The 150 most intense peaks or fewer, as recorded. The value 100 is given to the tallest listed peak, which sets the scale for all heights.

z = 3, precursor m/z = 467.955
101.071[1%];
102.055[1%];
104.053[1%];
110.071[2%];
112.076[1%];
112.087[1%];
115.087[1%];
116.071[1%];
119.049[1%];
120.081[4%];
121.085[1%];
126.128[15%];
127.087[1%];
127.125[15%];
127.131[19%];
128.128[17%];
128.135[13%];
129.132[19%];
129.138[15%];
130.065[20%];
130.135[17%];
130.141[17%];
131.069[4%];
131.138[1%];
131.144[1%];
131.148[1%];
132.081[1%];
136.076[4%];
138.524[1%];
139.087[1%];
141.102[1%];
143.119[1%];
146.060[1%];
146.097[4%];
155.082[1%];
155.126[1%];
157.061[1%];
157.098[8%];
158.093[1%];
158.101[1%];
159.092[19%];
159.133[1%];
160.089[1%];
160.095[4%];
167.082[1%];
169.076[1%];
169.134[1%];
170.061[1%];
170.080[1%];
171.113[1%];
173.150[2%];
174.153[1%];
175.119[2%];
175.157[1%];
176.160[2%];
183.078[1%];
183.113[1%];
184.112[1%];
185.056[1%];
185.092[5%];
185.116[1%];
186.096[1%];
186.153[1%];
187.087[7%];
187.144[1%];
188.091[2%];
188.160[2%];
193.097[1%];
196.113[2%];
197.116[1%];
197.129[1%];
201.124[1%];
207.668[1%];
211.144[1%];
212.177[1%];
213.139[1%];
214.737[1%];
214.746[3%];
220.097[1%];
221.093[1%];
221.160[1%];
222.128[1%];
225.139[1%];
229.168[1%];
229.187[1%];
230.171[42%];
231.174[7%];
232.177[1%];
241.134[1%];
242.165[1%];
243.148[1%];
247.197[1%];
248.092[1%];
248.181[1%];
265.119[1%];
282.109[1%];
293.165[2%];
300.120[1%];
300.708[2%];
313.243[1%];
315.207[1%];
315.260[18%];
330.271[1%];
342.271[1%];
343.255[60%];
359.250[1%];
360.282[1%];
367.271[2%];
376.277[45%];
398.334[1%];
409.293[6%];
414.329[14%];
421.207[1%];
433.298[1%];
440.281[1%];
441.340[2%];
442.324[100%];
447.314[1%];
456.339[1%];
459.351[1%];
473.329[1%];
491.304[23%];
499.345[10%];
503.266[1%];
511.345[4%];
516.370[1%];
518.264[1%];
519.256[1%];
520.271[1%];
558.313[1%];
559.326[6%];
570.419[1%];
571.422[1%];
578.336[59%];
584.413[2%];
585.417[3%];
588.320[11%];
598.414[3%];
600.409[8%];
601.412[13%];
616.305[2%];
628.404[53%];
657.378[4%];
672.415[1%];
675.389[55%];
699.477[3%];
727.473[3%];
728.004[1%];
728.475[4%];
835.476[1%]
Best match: (+229.16)-LVWVPSDK(+229.16) (near certain, 99%)
Modifications: a TMT 6/10/11-plex tag on the N-terminus and a TMT 6/10/11-plex tag on K8
Share of listed intensity explained: 80%
Cleavages seen: 7 of 7
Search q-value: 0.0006
From protein: Myosin-9 (MYH9, P35579)
Position in protein: 31-38
Protein's organism: Homo sapiens
Neutral mass: 1400.843 Da
Order not shown by the fragments: none
Fragment annotation: tag reporter (126.128), tag reporter (127.125), tag reporter (127.131), tag reporter (128.128), tag reporter (128.135), tag reporter (129.132), tag reporter (129.138), tag reporter (130.135), tag reporter (130.141), tag reporter (131.138), tag reporter (131.144), tag reporter (131.148), int PS-CO (157.098), int PS-CO M+1 (158.101), immonium W (159.092), immonium W M+1 (160.095), int PS-H2O (167.082), int VP-CO (169.134), int PS (185.092), int PS M+1 (186.096), int VP (197.129), whole tag (230.171), whole tag M+1 (231.174), whole tag M+2 (232.177), int PSD-H2O (282.109), int PSD (300.120), a1+ (315.260), b1+ (343.255), y1-NH3+ (359.250), y1+ (376.277), a2+ (414.329), b2+ (442.324), y2+ (491.304), y3+ (578.336), a3+ (600.409), b3+ (628.404), y4-H2O+ (657.378), y4+ (675.389), a4+ (699.477), b4+ (727.473)

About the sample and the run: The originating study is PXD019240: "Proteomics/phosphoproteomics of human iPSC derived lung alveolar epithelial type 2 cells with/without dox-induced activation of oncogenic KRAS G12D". Organism: Homo sapiens. Digest: trypsin. Acquisition instrument: Q Exactive HF-X. The peak lists were processed by MaxQuant, which moves fragments of known charge to their 1+ m/z.